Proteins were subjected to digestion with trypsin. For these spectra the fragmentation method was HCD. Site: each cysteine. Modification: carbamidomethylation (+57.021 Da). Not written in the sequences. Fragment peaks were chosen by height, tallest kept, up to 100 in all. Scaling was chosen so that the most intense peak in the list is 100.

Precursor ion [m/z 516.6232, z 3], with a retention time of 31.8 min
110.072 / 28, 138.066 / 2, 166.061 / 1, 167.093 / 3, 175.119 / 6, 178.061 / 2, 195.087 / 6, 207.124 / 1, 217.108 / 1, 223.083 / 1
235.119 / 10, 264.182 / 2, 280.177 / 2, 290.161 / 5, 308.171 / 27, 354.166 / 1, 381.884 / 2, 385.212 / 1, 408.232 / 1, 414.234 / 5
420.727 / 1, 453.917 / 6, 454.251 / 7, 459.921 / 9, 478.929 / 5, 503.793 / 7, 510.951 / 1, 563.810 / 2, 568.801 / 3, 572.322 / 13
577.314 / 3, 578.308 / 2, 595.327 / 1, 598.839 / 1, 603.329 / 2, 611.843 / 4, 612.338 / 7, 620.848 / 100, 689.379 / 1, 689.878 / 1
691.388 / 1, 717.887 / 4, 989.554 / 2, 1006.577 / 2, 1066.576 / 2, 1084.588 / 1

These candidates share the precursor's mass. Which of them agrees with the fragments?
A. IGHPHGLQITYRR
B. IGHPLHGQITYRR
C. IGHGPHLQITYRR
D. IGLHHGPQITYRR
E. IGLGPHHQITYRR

A (IGHPHGLQITYRR). Ion types: b and y; matched: 10 for A, 8 for B, 7 for C, 6 for D and 5 for E.

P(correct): 99%
Peaks accounted for: 110.072 (immonium H), 167.093 (internal-GH-CO), 175.119 (y1), 195.087 (internal-GH), 207.124 (internal-HP-CO), 235.119 (internal-HP), 280.177 (a3), 290.161 (b3-H2O), 308.171 (b3), 414.234 (y10^3), 420.727 (b8^2), 459.921 (y11^3), 478.929 (y12^3), 503.793 (y8^2), 510.951 (precursor-NH3^3), 563.810 (y9-NH3^2), 572.322 (y9^2), 577.314 (y4-H2O), 578.308 (y4-NH3), 595.327 (y4), 611.843 (y10-H2O^2), 612.338 (y10-NH3^2), 620.848 (y10^2), 689.379 (y11^2), 689.878 (y11^2 13C), 691.388 (y5-NH3), 717.887 (y12^2), 989.554 (y8-NH3), 1006.577 (y8)